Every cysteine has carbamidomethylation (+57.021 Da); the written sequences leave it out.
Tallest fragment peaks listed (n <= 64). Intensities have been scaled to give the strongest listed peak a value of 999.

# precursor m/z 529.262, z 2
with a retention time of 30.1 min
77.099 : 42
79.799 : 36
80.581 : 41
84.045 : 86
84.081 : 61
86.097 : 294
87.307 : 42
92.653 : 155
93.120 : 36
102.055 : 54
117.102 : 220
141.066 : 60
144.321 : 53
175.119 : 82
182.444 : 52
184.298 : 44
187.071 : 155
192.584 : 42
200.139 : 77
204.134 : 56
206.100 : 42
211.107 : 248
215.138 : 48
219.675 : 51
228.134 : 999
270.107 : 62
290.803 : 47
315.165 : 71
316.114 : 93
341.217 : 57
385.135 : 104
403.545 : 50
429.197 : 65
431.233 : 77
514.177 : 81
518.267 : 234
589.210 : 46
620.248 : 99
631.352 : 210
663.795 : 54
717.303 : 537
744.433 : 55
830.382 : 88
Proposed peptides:
1. VQIPGDDEGK, 90%
PTMs: none
Elemental formula: C44H72N12O18
Monoisotopic mass: 1056.5088 Da
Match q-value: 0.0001
Organism: Sparus aurata
Order not fixed by the main ion series: V1-Q2, G5-E8, G9-K10
Ion assignments: 84.045 (imm E-H2O), 84.081 (imm K-NH3), 86.097 (imm L/I), 102.055 (imm E), 187.071 (internal-EG), 200.139 (a2), 204.134 (y2), 211.107 (b2-NH3), 228.134 (b2), 270.107 (internal-PGD), 315.165 (y3-H2O), 341.217 (b3), 385.135 (internal-PGDD), 514.177 (internal-PGDDE), 620.248 (y6), 717.303 (y7), 830.382 (y8)

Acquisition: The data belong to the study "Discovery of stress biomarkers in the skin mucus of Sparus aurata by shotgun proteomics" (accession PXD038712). The sample was taken from Sparus aurata. Sample conditions: material: skin mucus; treatment: hypoxia. Proteins were proteolysed with trypsin. The peptides were measured on Q Exactive.